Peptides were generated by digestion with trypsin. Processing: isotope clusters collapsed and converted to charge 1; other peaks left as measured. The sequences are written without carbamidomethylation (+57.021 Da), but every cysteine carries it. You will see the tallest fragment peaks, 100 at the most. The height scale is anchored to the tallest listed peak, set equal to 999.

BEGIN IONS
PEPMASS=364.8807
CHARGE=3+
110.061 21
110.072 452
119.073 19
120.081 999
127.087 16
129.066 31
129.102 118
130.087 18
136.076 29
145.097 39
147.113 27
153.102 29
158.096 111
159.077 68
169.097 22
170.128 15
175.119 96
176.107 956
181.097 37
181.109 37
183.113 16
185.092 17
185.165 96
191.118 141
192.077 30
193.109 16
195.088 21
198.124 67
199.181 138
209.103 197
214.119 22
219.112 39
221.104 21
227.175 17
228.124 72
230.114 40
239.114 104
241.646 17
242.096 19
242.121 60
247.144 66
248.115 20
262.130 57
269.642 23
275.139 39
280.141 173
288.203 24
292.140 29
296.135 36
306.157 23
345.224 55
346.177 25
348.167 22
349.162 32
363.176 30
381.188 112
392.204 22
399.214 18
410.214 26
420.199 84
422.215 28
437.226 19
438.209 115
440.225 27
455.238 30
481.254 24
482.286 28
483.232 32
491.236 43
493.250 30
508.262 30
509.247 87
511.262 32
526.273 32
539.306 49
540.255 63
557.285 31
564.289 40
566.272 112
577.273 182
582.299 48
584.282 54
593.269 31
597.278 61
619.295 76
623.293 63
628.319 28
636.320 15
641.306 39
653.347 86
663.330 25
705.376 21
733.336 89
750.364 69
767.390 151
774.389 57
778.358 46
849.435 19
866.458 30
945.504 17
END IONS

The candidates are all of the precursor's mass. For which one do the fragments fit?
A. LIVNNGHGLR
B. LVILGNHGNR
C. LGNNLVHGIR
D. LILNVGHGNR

A; LIVNNGHGLR.

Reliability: 99%
Interpreted peaks: Imm-H (110.072), y1 (175.119), a2 (199.181), b2 (227.175), y4++ (241.646), y2 (288.203), y3 (345.224), y4 (482.286), y5 (539.306), y6-NH3 (636.320), y6 (653.347), y7-NH3 (750.364), y7 (767.390), y8-NH3 (849.435), y8 (866.458)